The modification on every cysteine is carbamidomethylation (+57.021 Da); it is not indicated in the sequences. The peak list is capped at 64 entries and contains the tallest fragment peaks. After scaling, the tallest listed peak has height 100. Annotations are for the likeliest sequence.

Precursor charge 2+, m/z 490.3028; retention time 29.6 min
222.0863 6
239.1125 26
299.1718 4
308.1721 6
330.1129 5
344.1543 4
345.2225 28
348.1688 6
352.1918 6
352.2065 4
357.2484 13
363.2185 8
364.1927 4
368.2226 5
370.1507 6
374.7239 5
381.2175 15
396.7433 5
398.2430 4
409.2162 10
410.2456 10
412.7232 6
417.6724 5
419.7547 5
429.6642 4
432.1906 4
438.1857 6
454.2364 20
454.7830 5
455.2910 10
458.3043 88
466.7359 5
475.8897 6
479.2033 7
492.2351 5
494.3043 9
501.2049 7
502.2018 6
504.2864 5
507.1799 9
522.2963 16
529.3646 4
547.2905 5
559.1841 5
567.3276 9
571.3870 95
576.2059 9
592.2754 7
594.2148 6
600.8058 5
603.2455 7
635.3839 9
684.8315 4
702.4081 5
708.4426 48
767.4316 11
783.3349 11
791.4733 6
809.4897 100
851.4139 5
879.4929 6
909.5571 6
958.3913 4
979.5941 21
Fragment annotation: {"345.2225": "y3", "458.3043": "y4", "571.3870": "y5", "708.4426": "y6", "809.4897": "y7", "454.7830": "y8++", "409.2162": "b4", "522.2963": "b5", "635.3839": "b6", "791.4733": "y7-H2O", "504.2864": "b5-H2O", "381.2175": "a4", "494.3043": "a5", "979.5941": "prec", "239.1125": "internal-TH", "352.1918": "internal-THI"}
Proposed sequence: AVTHILGIR [99%]
Modified residues: none
Error: -6.5 ppm
Bond coverage: 6 of 8
Protein's organism: Bos taurus

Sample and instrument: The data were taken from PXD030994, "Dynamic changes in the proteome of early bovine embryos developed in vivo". The specimen is from Bos taurus. Sample conditions: strain: Holstein (donor dams); material: pooled embryos; setting: developed in vivo; time: blastocyst. The peptides come from proteins digested with trypsin. Instrument of acquisition: timsTOF Pro.